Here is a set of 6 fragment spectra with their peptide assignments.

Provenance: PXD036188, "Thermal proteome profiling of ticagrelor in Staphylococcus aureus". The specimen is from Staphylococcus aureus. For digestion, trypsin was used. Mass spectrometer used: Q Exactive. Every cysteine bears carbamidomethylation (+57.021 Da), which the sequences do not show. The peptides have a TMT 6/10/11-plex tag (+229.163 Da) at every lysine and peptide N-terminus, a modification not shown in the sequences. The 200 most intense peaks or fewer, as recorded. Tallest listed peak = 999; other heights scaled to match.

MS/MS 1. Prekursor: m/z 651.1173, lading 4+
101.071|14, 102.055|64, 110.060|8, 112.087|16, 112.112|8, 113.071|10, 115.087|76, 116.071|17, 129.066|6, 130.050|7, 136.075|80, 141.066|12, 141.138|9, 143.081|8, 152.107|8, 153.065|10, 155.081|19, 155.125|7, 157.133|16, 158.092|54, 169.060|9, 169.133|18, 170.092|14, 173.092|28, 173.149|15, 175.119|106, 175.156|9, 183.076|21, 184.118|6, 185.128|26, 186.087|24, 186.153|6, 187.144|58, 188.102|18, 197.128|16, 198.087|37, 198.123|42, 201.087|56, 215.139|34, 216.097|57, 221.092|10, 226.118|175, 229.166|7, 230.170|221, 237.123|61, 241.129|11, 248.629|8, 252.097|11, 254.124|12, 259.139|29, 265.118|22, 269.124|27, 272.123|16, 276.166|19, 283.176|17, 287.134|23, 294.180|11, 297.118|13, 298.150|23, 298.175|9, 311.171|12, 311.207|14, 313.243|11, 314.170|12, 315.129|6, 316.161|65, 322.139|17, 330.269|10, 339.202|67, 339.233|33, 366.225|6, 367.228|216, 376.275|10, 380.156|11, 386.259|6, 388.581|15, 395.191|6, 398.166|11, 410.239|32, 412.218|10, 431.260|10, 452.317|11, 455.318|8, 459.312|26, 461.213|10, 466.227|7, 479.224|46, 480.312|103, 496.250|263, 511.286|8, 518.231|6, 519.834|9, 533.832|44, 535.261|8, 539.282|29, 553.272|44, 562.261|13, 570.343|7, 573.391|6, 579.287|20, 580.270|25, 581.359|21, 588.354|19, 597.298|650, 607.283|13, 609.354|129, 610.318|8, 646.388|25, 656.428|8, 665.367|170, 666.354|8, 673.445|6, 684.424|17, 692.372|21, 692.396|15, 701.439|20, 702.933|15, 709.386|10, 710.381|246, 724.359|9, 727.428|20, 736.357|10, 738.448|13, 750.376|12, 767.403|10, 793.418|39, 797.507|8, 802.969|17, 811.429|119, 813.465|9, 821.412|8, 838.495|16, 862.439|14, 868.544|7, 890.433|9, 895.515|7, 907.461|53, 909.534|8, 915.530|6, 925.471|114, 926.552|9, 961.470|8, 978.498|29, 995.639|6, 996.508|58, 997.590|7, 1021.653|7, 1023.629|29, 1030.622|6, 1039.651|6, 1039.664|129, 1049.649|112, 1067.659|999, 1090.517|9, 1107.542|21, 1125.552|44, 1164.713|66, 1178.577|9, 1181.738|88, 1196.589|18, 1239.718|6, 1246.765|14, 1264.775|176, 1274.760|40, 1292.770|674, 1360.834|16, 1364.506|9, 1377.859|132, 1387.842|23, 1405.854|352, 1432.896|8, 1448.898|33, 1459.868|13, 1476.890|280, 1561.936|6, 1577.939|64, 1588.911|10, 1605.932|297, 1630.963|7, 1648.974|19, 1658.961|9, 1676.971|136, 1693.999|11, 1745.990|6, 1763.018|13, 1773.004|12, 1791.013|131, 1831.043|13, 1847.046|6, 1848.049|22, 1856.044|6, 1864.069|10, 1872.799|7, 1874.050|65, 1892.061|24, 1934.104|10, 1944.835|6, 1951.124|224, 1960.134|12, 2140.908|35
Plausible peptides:
1. HIETKPQLAEANTLTYGTR [almost certain]
Modifications: only the fixed ones
Matched peaks: y1+ 175.119, y2+ 276.166, y4+ 496.250, y4++ 248.629, y5+ 597.298, y6+ 710.381, y7+ 811.429, y8+ 925.471, y9+ 996.508, y10+ 1125.552, y11+ 1196.589, b1+ 367.228, b1++ 184.118, b2+ 480.312, b3+ 609.354, b5+ 1067.659, b6+ 1164.713, b7+ 1292.770, b8+ 1405.854, b9+ 1476.890, b10+ 1605.932, b11+ 1676.971, b12+ 1791.013, b13+ 1892.061, y1-NH3+ 158.092, y2-NH3+ 259.139, y3-NH3+ 316.161, y4-NH3+ 479.224, y5-H2O+ 579.287, y5-NH3+ 580.270, y6-H2O+ 692.372, y7-H2O+ 793.418, y8-H2O+ 907.461, y9-H2O+ 978.498, y10-H2O+ 1107.542, y11-H2O+ 1178.577, b4-H2O+ 692.396, b5-H2O+ 1049.649, b7-H2O+ 1274.760, b8-H2O+ 1387.842, b9-NH3+ 1459.868, b10-NH3+ 1588.911, b11-H2O+ 1658.961, b12-H2O+ 1773.004, b13-H2O+ 1874.050, a1+ 339.233, a2+ 452.317, a3+ 581.359, a5+ 1039.664, a7+ 1264.775, a8+ 1377.859, a9+ 1448.898, a10+ 1577.939, a11+ 1648.974, a12+ 1763.018, a13+ 1864.069, LA-CO internal 157.133, AE-CO internal 173.092, AE-H2O internal 183.076, LA internal 185.128, AN internal 186.087, TL-CO internal 187.144, NT-CO internal 188.102, TL-H2O internal 197.128, NT-H2O internal 198.087, PQ-CO internal 198.123, AE internal 201.087, TL internal 215.139, NT internal 216.097, YG internal 221.092, PQ internal 226.118, TY-CO internal 237.123, TY internal 265.118, ANT-H2O internal 269.124, AEA internal 272.123, ANT internal 287.134, EAN-H2O internal 297.118, LAE internal 314.170, EAN internal 315.129, TYG internal 322.139, PQL internal 339.202, PQLA internal 410.239, KP internal 455.318, TK internal 459.312, PQLAE internal 539.282, ETK-H2O internal 570.343, ETK internal 588.354, PQLAEA internal 610.318, TKPQ internal 684.424, IETK internal 701.439, Imm-Q 101.071, Imm-E 102.055, Imm-R-NH3 112.087, Imm-Y 136.075, whole tag 230.170

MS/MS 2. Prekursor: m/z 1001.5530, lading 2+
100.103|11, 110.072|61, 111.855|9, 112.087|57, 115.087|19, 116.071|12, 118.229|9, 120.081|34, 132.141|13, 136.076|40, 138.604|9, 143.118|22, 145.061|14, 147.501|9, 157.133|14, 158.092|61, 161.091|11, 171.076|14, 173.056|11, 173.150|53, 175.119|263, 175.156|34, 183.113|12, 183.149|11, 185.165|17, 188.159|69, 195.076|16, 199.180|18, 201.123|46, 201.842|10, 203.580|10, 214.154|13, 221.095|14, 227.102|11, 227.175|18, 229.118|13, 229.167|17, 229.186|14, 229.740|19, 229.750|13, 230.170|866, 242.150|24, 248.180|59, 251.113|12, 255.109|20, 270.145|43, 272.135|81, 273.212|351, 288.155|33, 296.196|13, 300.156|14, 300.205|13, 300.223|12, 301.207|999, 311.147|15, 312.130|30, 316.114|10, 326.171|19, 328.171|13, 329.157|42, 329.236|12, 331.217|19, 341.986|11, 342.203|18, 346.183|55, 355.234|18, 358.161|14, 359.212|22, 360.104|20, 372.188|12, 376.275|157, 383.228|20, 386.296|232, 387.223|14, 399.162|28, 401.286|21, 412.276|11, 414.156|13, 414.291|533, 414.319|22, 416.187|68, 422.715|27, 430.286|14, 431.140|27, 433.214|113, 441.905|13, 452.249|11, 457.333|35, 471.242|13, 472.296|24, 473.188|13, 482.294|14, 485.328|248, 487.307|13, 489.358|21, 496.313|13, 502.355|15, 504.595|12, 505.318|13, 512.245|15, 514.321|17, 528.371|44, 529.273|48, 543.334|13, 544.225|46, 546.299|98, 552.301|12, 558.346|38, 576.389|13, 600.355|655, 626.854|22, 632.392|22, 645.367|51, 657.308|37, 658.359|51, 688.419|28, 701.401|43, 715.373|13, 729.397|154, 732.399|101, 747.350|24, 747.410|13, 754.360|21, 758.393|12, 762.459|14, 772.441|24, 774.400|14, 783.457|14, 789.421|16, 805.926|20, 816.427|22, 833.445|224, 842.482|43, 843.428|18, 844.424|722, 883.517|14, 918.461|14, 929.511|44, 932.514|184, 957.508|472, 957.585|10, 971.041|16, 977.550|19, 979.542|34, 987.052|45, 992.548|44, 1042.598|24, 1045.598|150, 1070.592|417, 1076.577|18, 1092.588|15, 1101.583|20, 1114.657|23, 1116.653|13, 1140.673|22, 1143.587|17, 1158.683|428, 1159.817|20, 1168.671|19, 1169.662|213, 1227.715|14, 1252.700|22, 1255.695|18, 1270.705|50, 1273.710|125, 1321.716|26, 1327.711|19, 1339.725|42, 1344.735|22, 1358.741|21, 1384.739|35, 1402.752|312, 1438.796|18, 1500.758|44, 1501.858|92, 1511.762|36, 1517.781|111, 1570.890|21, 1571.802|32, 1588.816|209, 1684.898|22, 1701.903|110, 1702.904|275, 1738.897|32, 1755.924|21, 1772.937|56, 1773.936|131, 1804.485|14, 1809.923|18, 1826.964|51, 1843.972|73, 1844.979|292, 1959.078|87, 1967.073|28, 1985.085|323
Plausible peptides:
1. AIADEDLLVTSVLSGNR [almost certain]
Modifications: only the fixed ones
Matched peaks: y1+ 175.119, y3+ 346.183, y4+ 433.214, y5+ 546.299, y6+ 645.367, y7+ 732.399, y8+ 833.445, y9+ 932.514, y10+ 1045.598, y11+ 1158.683, y12+ 1273.710, y13+ 1402.752, y14+ 1517.781, y15+ 1588.816, y16+ 1701.903, b1+ 301.207, b2+ 414.291, b3+ 485.328, b4+ 600.355, b5+ 729.397, b6+ 844.424, b7+ 957.508, b8+ 1070.592, b9+ 1169.662, b10+ 1270.705, y1-NH3+ 158.092, y2-NH3+ 272.135, y3-H2O+ 328.171, y3-NH3+ 329.157, y4-NH3+ 416.187, y5-NH3+ 529.273, y7-NH3+ 715.373, y8-NH3+ 816.427, y11-H2O+ 1140.673, y12-H2O+ 1255.695, y13-H2O+ 1384.739, y14-NH3+ 1500.758, y15-NH3+ 1571.802, b10-H2O+ 1252.700, b11-H2O+ 1339.725, b12-H2O+ 1438.796, a1+ 273.212, a2+ 386.296, a3+ 457.333, a5+ 701.401, a7+ 929.511, a8+ 1042.598, prec-H2O++ 992.548, SG internal 145.061, VT-H2O internal 183.113, LL-CO internal 199.180, VT internal 201.123, LL internal 227.175, DL internal 229.118, VTS-H2O internal 270.145, VTS internal 288.155, IAD internal 300.156, ADE internal 316.114, DLL internal 342.203, EDL internal 358.161, DED internal 360.104, LSGN internal 372.188, VTSV internal 387.223, ADED internal 431.140, EDLL internal 471.242, DEDL internal 473.188, Imm-R-NH3 112.087, whole tag 230.170

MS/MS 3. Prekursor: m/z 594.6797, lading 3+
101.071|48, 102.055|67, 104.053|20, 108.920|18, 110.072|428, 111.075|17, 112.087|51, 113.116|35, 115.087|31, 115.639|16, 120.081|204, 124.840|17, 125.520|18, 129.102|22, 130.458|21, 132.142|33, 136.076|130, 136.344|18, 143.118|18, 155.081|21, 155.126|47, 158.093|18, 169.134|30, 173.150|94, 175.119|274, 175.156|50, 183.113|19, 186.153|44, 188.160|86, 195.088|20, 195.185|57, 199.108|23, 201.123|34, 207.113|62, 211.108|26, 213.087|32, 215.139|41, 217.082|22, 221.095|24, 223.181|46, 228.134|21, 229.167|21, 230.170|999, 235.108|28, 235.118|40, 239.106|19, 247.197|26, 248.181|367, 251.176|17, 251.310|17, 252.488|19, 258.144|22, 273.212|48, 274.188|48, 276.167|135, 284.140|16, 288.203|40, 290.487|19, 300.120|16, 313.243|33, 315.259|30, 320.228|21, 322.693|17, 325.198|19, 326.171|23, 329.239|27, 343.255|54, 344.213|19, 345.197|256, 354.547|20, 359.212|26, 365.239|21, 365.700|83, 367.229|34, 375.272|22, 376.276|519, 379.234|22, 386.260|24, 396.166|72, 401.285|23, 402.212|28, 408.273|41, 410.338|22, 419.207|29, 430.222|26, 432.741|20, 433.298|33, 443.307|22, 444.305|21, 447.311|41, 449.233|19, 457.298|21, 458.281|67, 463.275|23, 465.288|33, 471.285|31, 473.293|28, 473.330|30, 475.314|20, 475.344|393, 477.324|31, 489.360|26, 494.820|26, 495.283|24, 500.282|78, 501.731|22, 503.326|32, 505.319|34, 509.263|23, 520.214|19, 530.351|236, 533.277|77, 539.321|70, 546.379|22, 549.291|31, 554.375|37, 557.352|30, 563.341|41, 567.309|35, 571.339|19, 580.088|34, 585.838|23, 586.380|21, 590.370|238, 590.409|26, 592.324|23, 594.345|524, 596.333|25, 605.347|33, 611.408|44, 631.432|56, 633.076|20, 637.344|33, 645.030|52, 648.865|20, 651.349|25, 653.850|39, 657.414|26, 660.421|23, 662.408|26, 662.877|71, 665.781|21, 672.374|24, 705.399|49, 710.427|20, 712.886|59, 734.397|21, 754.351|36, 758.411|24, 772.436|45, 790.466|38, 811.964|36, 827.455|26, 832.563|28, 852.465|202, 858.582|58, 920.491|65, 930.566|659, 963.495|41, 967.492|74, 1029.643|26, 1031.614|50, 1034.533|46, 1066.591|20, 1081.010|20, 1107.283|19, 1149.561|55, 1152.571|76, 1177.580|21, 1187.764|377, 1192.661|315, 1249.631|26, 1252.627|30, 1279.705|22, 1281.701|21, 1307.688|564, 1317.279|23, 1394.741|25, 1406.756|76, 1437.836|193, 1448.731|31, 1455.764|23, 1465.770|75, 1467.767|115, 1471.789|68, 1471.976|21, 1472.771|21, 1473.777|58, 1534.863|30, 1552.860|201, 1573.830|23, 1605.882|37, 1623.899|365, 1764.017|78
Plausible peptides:
1. DIKDFDDVK [almost certain]
Modifications: only the fixed ones
Matched peaks: y1+ 376.276, y2+ 475.344, y3+ 590.370, y4+ 705.399, y5+ 852.465, y6+ 967.492, y7++ 662.877, y8+ 1437.836, b1+ 345.197, b2+ 458.281, b3++ 408.273, b4+ 930.566, b5++ 539.321, b6+ 1192.661, b7+ 1307.688, b8+ 1406.756, IKD internal 586.380, Imm-F 120.081, whole tag 230.170

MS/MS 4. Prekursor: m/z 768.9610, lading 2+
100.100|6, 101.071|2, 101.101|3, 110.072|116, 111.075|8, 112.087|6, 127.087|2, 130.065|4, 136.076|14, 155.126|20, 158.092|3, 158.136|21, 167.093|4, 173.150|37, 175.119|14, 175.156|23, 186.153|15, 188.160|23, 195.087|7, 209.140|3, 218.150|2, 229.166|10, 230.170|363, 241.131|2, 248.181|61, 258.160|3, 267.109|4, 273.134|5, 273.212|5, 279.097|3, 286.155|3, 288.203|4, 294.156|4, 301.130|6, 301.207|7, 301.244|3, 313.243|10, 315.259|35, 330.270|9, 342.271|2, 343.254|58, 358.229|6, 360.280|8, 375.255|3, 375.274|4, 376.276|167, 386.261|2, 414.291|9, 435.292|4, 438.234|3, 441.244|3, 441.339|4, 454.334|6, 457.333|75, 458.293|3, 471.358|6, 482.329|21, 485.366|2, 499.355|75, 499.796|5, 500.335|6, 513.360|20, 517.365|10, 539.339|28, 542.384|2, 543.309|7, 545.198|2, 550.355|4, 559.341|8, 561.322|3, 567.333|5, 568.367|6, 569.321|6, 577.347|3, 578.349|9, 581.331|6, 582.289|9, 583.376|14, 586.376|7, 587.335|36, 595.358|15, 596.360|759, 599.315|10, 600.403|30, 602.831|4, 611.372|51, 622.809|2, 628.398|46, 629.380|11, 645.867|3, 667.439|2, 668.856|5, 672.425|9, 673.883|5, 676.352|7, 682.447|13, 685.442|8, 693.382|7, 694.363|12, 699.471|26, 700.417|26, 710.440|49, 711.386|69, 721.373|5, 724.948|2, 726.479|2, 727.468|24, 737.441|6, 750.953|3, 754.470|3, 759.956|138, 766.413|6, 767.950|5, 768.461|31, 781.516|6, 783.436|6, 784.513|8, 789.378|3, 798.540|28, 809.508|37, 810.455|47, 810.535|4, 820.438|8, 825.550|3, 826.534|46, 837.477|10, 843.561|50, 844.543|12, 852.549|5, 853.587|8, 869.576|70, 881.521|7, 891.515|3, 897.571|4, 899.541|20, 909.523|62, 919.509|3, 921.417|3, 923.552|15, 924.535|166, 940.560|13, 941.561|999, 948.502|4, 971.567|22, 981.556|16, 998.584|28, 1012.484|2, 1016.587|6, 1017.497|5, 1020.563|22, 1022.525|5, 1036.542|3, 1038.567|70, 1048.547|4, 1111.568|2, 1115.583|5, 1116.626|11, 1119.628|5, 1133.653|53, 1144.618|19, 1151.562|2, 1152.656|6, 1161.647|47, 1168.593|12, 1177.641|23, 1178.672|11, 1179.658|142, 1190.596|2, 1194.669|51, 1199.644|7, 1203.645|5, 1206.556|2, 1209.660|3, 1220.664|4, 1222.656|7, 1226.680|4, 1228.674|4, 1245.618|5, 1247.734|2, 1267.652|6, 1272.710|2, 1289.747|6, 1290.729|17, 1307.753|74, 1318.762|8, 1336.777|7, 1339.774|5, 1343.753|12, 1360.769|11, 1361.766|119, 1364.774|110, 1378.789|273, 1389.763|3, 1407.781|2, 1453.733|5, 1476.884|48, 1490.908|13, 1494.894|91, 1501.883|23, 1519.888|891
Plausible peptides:
1. IREVVDGYK [almost certain]
Modifications: only the fixed ones
Matched peaks: y1+ 376.276, y2+ 539.339, y3+ 596.360, y4+ 711.386, y5+ 810.455, y6+ 909.523, y7+ 1038.567, y8+ 1194.669, b1+ 343.254, b2+ 499.355, b3+ 628.398, b4+ 727.468, b5+ 826.534, b6+ 941.561, b7+ 998.584, b7++ 499.796, b8+ 1161.647, b8++ 581.331, y3-H2O+ 578.349, y4-H2O+ 693.382, y4-NH3+ 694.363, y6-H2O+ 891.515, y7-H2O+ 1020.563, y8-NH3+ 1177.641, b2-NH3+ 482.329, b3-NH3+ 611.372, b4-NH3+ 710.440, b5-NH3+ 809.508, b6-H2O+ 923.552, b6-NH3+ 924.535, b7-NH3+ 981.556, b8-NH3+ 1144.618, a1+ 315.259, a2+ 471.358, a3+ 600.403, a4+ 699.471, a5+ 798.540, a8+ 1133.653, prec-H2O++ 759.956, Imm-R-NH3 112.087, Imm-Y 136.076, whole tag 230.170

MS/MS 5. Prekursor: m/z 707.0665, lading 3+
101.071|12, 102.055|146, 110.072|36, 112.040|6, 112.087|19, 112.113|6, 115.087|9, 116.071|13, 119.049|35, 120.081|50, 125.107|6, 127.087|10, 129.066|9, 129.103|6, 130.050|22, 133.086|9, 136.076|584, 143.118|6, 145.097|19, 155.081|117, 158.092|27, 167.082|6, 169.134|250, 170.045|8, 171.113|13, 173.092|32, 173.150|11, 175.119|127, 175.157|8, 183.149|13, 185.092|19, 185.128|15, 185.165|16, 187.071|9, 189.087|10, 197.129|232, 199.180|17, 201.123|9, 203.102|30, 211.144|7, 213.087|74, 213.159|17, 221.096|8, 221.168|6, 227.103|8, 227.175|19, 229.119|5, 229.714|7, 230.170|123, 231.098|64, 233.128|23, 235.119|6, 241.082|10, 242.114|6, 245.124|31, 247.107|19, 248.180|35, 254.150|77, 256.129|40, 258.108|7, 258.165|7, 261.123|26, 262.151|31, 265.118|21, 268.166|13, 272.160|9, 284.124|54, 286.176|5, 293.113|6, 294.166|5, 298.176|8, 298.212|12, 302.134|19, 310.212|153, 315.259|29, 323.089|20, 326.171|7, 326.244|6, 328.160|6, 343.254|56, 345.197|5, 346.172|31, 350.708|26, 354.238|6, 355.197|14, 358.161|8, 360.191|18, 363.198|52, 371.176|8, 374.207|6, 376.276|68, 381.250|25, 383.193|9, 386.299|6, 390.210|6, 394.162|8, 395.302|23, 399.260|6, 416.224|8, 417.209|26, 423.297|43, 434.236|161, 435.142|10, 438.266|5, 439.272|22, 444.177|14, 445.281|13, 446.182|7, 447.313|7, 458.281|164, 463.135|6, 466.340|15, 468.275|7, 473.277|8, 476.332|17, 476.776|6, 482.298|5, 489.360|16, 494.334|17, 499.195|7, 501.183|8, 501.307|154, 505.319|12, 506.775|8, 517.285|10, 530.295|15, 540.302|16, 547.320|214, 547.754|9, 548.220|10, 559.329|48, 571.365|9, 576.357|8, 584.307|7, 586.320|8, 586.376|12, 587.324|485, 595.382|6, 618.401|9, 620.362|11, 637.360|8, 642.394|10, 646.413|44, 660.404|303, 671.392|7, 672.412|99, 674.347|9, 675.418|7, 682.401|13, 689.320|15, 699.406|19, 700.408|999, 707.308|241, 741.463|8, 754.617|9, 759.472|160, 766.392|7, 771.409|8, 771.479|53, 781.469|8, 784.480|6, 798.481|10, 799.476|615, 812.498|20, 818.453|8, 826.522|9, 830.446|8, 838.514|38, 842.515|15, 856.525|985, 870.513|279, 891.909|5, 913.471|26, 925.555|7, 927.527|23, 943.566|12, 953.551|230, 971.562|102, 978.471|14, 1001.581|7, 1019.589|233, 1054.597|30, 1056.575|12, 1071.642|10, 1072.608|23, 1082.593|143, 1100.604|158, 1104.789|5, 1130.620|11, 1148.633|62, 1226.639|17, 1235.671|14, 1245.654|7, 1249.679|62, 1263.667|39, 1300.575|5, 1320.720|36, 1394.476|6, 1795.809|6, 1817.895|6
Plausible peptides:
1. LDELVATEYPVLLATSR [almost certain]
Modifications: only the fixed ones
Matched peaks: y1+ 175.119, y2+ 262.151, y3+ 363.198, y4+ 434.236, y5+ 547.320, y6+ 660.404, y7+ 759.472, y8+ 856.525, y9+ 1019.589, y10+ 1148.633, y11+ 1249.679, y12+ 1320.720, b1+ 343.254, b2+ 458.281, b3+ 587.324, b4+ 700.408, b5+ 799.476, b6+ 870.513, b7+ 971.562, b8+ 1100.604, b9+ 1263.667, y1-NH3+ 158.092, y2-NH3+ 245.124, y3-NH3+ 346.172, y4-H2O+ 416.224, y4-NH3+ 417.209, y5-NH3+ 530.295, y6-H2O+ 642.394, y7-H2O+ 741.463, y8-H2O+ 838.514, y9-H2O+ 1001.581, y10-H2O+ 1130.620, b4-H2O+ 682.401, b5-H2O+ 781.469, b7-H2O+ 953.551, b8-H2O+ 1082.593, b9-H2O+ 1245.654, a1+ 315.259, a3+ 559.329, a4+ 672.412, a5+ 771.479, a6+ 842.515, a7+ 943.566, a8+ 1072.608, a9+ 1235.671, VA-CO internal 143.118, AT-CO internal 145.097, AT-H2O internal 155.081, PV-CO internal 169.134, VA internal 171.113, AT internal 173.092, LA internal 185.128, LV-CO internal 185.165, TS internal 189.087, PV internal 197.129, LL-CO internal 199.180, TE-CO internal 203.102, TE-H2O internal 213.087, LV internal 213.159, LL internal 227.175, TE internal 231.098, YP-CO internal 233.128, VAT-H2O internal 254.150, YP internal 261.123, EY-CO internal 265.118, LAT-H2O internal 268.166, VAT internal 272.160, ATE-H2O internal 284.124, LAT internal 286.176, EY internal 293.113, LLA internal 298.212, ATE internal 302.134, PVL internal 310.212, VLL internal 326.244, DEL internal 358.161, YPV internal 360.191, TEY internal 394.162, LLAT internal 399.260, PVLL internal 423.297, YPVL internal 473.277, PVLLA internal 494.334, PVLLAT internal 595.382, Imm-E 102.055, Imm-R-NH3 112.087, Imm-Y 136.076, whole tag 230.170

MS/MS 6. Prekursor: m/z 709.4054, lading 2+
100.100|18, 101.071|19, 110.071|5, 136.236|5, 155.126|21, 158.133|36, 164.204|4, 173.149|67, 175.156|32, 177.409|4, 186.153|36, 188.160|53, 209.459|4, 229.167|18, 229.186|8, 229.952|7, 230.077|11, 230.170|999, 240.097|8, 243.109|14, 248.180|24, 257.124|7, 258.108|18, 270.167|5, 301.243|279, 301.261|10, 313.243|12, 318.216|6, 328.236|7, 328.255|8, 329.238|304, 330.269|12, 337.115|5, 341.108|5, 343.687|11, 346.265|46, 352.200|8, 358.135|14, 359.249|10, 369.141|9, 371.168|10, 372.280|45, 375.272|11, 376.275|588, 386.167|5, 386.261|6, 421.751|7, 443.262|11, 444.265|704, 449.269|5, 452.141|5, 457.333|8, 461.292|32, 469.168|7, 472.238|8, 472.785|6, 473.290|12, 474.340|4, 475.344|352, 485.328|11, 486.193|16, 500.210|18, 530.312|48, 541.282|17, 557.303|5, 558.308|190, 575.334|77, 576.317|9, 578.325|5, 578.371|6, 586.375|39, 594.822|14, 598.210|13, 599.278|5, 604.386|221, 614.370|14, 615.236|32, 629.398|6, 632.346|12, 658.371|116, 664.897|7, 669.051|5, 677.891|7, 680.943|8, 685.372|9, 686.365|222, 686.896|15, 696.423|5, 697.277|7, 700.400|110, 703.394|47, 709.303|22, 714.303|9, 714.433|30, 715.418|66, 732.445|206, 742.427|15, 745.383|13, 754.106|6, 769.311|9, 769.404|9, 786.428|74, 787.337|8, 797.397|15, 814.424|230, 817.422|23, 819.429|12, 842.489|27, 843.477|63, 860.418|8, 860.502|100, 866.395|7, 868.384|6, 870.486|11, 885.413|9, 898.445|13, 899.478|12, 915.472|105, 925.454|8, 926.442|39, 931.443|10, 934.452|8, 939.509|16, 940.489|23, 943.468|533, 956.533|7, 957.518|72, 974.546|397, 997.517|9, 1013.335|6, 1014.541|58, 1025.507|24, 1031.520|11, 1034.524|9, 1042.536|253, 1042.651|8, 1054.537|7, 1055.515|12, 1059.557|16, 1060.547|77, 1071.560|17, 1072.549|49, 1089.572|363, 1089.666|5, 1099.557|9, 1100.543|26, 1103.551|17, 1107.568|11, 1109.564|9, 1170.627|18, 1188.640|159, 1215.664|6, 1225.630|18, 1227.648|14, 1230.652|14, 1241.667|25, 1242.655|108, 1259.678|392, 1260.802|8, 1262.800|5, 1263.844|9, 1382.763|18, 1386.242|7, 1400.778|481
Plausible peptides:
1. VDNQQEVK [almost certain]
Modifications: only the fixed ones
Matched peaks: y1+ 376.275, y2+ 475.344, y3+ 604.386, y4+ 732.445, y5+ 860.502, y6+ 974.546, y7+ 1089.572, b1+ 329.238, b2+ 444.265, b3+ 558.308, b4+ 686.365, b5+ 814.424, b6+ 943.468, b7+ 1042.536, y1-NH3+ 359.249, y2-H2O+ 457.333, y3-H2O+ 586.375, y4-H2O+ 714.433, y4-NH3+ 715.418, y5-H2O+ 842.489, y5-NH3+ 843.477, y5-H2O++ 421.751, y6-H2O+ 956.533, y6-NH3+ 957.518, y7-H2O+ 1071.560, y7-NH3+ 1072.549, b3-NH3+ 541.282, b5-NH3+ 797.397, b6-H2O+ 925.454, b6-NH3+ 926.442, b7-NH3+ 1025.507, a1+ 301.243, a3+ 530.312, a4+ 658.371, a5+ 786.428, a6+ 915.472, a7+ 1014.541, prec-H2O++ 700.400, DN internal 230.077, QE-H2O internal 240.097, NQ internal 243.109, QQ internal 257.124, QE internal 258.108, DNQ internal 358.135, NQQ internal 371.168, QQE internal 386.167, DNQQ internal 486.193, NQQE internal 500.210, Imm-Q 101.071, whole tag 230.170